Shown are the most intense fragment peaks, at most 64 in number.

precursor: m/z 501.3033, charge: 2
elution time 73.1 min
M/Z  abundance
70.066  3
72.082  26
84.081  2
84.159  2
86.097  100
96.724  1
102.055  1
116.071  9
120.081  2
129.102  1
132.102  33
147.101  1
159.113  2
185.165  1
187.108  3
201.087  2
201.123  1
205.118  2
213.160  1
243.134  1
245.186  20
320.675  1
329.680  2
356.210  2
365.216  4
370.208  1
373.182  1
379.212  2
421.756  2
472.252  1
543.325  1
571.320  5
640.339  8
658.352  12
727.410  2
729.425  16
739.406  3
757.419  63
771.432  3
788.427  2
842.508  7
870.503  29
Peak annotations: 132.102: y1, 245.186: y2, 373.182: b3, 472.252: b4, 571.320: b5, 658.352: b6, 329.680: b6(2+), 757.419: b7, 379.212: b7(2+), 870.503: b8, 640.339: b6-18, 320.675: b6-18(2+), 739.406: b7-18, 370.208: b7-18(2+), 543.325: a5, 729.425: a7, 842.508: a8, 159.113: internal VS-28, 185.165: internal VL-28, 187.108: internal VS, 213.160: internal VL, 72.082: imm(V), 86.097: imm(L/I), 102.055: imm(E)
Proposed peptides:
1) SERVVSVLL 99%
Mods: none | Share of listed intensity explained: 89% | Bonds covered: 6 of 8 | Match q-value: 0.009 | Source protein: Succinate dehydrogenase [ubiquinone] cytochrome b small subunit, mitochondrial (SDHD, O14521) | Taxon: Homo sapiens

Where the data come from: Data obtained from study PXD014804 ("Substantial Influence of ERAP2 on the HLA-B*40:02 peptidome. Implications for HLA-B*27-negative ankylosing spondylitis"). Derived from Homo sapiens. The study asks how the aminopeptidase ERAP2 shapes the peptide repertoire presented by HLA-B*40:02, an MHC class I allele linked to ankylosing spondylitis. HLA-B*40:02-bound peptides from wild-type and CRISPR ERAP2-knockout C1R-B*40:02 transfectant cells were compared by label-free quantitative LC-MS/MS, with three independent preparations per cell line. Experimental condition: strain: HMy2.C1R transfected with HLA-B*40:02; material: B lymphoblastoid cells; extract: HLA class I-bound peptides (W6/32 immunoaffinity, acid elution). The peptides were not produced by a protease digestion step. Instrument = Q Exactive; fragmentation = HCD.